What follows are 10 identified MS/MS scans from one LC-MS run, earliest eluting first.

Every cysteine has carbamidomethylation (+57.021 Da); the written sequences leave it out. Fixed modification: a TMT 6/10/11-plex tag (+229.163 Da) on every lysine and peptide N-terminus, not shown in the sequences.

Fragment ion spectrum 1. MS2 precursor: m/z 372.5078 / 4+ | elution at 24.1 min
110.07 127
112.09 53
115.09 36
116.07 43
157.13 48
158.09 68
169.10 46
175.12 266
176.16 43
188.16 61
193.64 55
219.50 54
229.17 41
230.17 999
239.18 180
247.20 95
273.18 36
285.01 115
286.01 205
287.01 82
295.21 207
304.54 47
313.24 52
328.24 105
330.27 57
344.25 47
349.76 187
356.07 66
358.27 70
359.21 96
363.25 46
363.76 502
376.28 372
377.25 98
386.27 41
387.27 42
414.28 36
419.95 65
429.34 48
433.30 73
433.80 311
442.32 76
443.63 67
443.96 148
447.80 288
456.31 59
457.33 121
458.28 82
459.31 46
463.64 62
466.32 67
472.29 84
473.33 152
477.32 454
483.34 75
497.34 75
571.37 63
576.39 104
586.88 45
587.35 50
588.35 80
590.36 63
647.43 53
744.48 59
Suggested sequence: RKPAVTK
Confidence: very strong, 99%
Labelled peaks:
m/z 112.09: immonium R-NH3
m/z 193.64: b1 2+
m/z 230.17: cleaved tag
m/z 304.54: b4 3+
m/z 363.76: b2-NH3 2+
m/z 376.28: y1
m/z 386.27: b1
m/z 447.80: b4-NH3 2+
m/z 456.31: b4 2+
m/z 459.31: y2-H2O
m/z 477.32: y2
m/z 497.34: b5-NH3 2+
m/z 576.39: y3
m/z 647.43: y4
m/z 744.48: y5

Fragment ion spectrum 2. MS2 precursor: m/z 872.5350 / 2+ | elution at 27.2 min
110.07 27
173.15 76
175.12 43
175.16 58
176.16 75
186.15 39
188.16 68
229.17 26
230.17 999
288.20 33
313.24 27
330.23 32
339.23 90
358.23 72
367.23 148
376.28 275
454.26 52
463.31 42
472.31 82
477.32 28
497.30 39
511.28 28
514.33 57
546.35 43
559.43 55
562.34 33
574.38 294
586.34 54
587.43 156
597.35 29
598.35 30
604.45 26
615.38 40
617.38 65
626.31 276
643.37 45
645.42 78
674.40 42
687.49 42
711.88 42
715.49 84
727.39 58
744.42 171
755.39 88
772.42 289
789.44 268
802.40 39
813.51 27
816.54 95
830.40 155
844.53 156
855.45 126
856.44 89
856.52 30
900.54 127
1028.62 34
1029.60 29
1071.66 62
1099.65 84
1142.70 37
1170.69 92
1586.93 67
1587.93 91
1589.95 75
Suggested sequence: KQEPSAAPTK
Confidence: very strong, 99%
Labelled peaks:
m/z 230.17: cleaved tag
m/z 376.28: y1
m/z 477.32: y2
m/z 559.43: a1
m/z 574.38: y3
m/z 587.43: b1
m/z 645.42: y4
m/z 687.49: a2
m/z 715.49: b2
m/z 816.54: a3
m/z 844.53: b3
m/z 900.54: y7
m/z 1028.62: b5
m/z 1071.66: a6
m/z 1099.65: b6
m/z 1142.70: a7
m/z 1170.69: b7

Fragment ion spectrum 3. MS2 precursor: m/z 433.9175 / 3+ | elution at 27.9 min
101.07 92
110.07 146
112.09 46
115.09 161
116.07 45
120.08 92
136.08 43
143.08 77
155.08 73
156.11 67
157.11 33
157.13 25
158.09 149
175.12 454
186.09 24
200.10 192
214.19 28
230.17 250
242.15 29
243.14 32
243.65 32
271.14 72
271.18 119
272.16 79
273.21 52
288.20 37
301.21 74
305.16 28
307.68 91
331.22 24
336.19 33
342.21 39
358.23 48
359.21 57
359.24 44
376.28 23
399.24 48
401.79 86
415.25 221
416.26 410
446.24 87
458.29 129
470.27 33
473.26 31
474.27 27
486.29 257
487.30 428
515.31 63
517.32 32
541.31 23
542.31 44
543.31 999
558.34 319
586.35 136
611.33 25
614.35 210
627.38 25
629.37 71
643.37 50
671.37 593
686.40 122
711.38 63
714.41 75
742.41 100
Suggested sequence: AGGAGAGAAAGALR
Confidence: very strong, 99%
Labelled peaks:
m/z 112.09: immonium R-NH3
m/z 115.09: internal AA-CO
m/z 143.08: internal AA
m/z 157.11: y1-H2O
m/z 158.09: y1-NH3
m/z 175.12: y1
m/z 186.09: internal GGA
m/z 200.10: internal AGA
m/z 230.17: cleaved tag
m/z 242.15: internal GAL
m/z 271.14: internal AGAA
m/z 271.18: y2-NH3
m/z 273.21: a1
m/z 288.20: y2
m/z 301.21: b1
m/z 342.21: y3-NH3
m/z 358.23: b2
m/z 359.24: y3
m/z 399.24: y4-NH3
m/z 415.25: b3
m/z 416.26: y4
m/z 458.29: a4
m/z 470.27: y5-NH3
m/z 486.29: b4
m/z 487.30: y5
m/z 515.31: a5
m/z 541.31: y6-NH3
m/z 543.31: b5
m/z 558.34: y6
m/z 586.35: a6
m/z 614.35: b6
m/z 629.37: y7
m/z 643.37: a7
m/z 671.37: b7
m/z 686.40: y8
m/z 714.41: a8
m/z 742.41: b8

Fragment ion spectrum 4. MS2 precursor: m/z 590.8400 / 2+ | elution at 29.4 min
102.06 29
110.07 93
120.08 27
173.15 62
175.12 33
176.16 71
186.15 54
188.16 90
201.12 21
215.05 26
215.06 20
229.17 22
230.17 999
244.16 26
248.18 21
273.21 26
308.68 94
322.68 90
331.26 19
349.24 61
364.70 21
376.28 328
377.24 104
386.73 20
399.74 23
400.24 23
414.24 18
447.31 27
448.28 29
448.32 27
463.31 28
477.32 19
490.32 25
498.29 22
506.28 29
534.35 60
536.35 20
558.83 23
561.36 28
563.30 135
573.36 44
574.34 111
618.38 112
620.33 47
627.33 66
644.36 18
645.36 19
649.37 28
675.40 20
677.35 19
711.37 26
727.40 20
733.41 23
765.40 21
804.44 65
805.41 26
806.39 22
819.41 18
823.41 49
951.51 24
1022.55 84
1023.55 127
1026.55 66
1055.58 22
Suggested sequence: FADGGQK
Confidence: very strong, 99%
Labelled peaks:
m/z 120.08: immonium F
m/z 230.17: cleaved tag
m/z 349.24: a1
m/z 376.28: y1
m/z 377.24: b1
m/z 448.28: b2
m/z 561.36: y3
m/z 563.30: b3
m/z 618.38: y4
m/z 620.33: b4
m/z 677.35: b5
m/z 733.41: y5
m/z 804.44: y6
m/z 805.41: b6

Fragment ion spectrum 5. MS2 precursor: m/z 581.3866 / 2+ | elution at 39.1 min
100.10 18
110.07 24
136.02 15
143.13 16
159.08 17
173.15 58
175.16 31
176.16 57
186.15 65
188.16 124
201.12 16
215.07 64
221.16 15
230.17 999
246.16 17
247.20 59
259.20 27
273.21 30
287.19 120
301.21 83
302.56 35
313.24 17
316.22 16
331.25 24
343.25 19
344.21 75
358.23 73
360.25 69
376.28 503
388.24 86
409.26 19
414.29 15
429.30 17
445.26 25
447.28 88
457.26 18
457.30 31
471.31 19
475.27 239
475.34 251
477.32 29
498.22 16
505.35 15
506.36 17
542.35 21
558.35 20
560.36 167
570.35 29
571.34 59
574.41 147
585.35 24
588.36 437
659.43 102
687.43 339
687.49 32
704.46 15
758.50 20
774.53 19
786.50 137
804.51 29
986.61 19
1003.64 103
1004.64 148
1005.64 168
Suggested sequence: GTSLVVK
Confidence: very strong, 99%
Labelled peaks:
m/z 201.12: internal SL
m/z 230.17: cleaved tag
m/z 259.20: a1
m/z 287.19: b1
m/z 360.25: a2
m/z 376.28: y1
m/z 388.24: b2
m/z 447.28: a3
m/z 457.26: b3-H2O
m/z 475.27: b3
m/z 475.34: y2
m/z 560.36: a4
m/z 570.35: b4-H2O
m/z 574.41: y3
m/z 588.36: b4
m/z 659.43: a5
m/z 687.43: b5
m/z 687.49: y4
m/z 758.50: a6
m/z 774.53: y5
m/z 786.50: b6

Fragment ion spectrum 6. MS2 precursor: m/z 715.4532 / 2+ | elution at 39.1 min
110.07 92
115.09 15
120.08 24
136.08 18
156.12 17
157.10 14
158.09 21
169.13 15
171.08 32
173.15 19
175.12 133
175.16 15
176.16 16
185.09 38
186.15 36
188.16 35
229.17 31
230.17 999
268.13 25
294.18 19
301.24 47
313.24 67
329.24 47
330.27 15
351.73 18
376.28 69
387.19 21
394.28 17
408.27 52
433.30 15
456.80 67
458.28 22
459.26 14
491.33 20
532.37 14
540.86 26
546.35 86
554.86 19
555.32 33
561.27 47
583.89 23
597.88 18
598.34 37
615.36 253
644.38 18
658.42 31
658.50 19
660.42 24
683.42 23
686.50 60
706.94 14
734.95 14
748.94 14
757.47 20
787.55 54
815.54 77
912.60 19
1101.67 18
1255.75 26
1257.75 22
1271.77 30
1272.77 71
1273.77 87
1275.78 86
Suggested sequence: VKEPPVFR
Confidence: very strong, 99%
Labelled peaks:
m/z 120.08: immonium F
m/z 158.09: y1-NH3
m/z 175.12: y1
m/z 230.17: cleaved tag
m/z 294.18: internal PPV
m/z 301.24: a1
m/z 329.24: b1
m/z 456.80: b4 2+
m/z 546.35: b6-NH3 2+
m/z 554.86: b6 2+
m/z 598.34: y5-NH3
m/z 615.36: y5
m/z 658.50: a2
m/z 686.50: b2
m/z 706.94: p-NH3 2+
m/z 787.55: a3
m/z 815.54: b3
m/z 912.60: b4
m/z 1101.67: y7

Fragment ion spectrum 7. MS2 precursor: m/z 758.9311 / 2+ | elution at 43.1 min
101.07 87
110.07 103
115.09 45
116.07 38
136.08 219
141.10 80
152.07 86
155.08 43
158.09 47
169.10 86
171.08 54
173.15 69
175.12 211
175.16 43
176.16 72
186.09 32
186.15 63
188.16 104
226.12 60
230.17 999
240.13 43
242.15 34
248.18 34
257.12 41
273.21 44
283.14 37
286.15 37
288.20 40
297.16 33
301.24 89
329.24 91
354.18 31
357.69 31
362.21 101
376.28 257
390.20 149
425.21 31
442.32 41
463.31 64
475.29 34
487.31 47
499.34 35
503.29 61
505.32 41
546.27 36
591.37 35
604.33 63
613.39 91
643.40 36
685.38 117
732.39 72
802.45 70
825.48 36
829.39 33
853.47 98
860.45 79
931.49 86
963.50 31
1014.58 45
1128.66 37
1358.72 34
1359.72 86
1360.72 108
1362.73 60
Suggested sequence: CLTQQAVALQR
Confidence: very strong, 99%
Labelled peaks:
m/z 101.07: immonium Q
m/z 158.09: y1-NH3
m/z 175.12: y1
m/z 230.17: cleaved tag
m/z 286.15: y2-NH3
m/z 362.21: a1
m/z 390.20: b1
m/z 475.29: a2
m/z 503.29: b2
m/z 604.33: b3
m/z 732.39: b4
m/z 860.45: b5
m/z 931.49: b6
m/z 1014.58: y9

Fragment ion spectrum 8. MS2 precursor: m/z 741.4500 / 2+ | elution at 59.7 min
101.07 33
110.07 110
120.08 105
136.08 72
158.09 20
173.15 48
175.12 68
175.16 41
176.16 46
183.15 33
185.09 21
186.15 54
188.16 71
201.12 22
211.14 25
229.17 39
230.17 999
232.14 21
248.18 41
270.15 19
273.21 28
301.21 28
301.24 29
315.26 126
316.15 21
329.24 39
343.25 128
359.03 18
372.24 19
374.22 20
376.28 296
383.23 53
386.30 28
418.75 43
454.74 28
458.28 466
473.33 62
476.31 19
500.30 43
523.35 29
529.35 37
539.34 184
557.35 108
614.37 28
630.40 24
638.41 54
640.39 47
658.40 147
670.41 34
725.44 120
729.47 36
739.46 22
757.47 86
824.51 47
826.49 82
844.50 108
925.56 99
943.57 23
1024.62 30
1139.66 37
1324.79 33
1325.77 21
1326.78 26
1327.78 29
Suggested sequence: IDVTVSVYK
Confidence: strong, 90%
Labelled peaks:
m/z 136.08: immonium Y
m/z 201.12: internal VT
m/z 230.17: cleaved tag
m/z 315.26: a1
m/z 316.15: internal DVT
m/z 343.25: b1
m/z 376.28: y1
m/z 458.28: b2
m/z 529.35: a3
m/z 539.34: y2
m/z 557.35: b3
m/z 630.40: a4
m/z 638.41: y3
m/z 640.39: b4-H2O
m/z 658.40: b4
m/z 725.44: y4
m/z 729.47: a5
m/z 739.46: b5-H2O
m/z 757.47: b5
m/z 824.51: y5
m/z 826.49: b6-H2O
m/z 844.50: b6
m/z 925.56: y6
m/z 943.57: b7
m/z 1024.62: y7
m/z 1139.66: y8

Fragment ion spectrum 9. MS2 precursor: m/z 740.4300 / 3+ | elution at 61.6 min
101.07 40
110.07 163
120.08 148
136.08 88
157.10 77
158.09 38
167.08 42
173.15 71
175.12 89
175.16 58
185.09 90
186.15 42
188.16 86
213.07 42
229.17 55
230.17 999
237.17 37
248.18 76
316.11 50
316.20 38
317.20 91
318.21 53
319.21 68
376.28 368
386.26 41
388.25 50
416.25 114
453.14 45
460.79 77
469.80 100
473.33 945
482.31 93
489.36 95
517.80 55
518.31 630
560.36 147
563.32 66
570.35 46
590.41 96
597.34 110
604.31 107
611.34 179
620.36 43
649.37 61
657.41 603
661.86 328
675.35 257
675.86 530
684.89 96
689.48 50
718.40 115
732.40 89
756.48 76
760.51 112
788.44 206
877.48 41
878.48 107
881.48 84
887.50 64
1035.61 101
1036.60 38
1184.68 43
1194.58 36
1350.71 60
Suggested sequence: WFKDGEEIVPSPK
Confidence: very strong, 99%
Labelled peaks:
m/z 120.08: immonium F
m/z 157.10: internal PS-CO
m/z 167.08: internal PS-H2O
m/z 185.09: internal PS
m/z 230.17: cleaved tag
m/z 237.17: y2 2+
m/z 316.11: internal GEE
m/z 376.28: y1
m/z 388.25: a1
m/z 416.25: b1
m/z 460.79: b3 2+
m/z 473.33: y2
m/z 518.31: b4 2+
m/z 560.36: y3
m/z 563.32: b2
m/z 611.34: b6 2+
m/z 620.36: internal FKD
m/z 657.41: y4
m/z 675.86: b7 2+
m/z 732.40: b8 2+
m/z 756.48: y5
m/z 1035.61: b4
m/z 1184.68: y9
m/z 1350.71: b7

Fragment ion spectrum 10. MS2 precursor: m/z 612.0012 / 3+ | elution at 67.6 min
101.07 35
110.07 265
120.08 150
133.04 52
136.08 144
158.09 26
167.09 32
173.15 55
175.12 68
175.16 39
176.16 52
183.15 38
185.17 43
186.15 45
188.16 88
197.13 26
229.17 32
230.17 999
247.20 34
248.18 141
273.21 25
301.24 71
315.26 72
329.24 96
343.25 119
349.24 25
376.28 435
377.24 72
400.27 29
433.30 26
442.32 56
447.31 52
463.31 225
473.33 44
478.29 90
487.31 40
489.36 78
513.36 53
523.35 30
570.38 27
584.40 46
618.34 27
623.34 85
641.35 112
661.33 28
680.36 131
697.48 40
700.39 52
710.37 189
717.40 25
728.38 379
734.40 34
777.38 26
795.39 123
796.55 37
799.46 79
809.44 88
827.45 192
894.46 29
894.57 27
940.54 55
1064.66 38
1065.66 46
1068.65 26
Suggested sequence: FTYSVLVDGCSK
Confidence: very strong, 99%
Labelled peaks:
m/z 120.08: immonium F
m/z 133.04: immonium C(cam)
m/z 136.08: immonium Y
m/z 230.17: cleaved tag
m/z 349.24: a1
m/z 376.28: y1
m/z 377.24: b1
m/z 463.31: y2
m/z 478.29: b2
m/z 623.34: y3
m/z 641.35: b3
m/z 680.36: y4
m/z 700.39: a4
m/z 710.37: b4-H2O
m/z 728.38: b4
m/z 777.38: y5-H2O
m/z 795.39: y5
m/z 799.46: a5
m/z 809.44: b5-H2O
m/z 827.45: b5
m/z 894.46: y6
m/z 940.54: b6

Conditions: The origin of the sample is Mus musculus. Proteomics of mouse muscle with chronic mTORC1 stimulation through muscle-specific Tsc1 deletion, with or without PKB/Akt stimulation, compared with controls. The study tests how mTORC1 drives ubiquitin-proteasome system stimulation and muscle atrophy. Conditions of this sample: material: skeletal muscle. Digestion enzyme: trypsin. The peptides were measured on Q Exactive HF.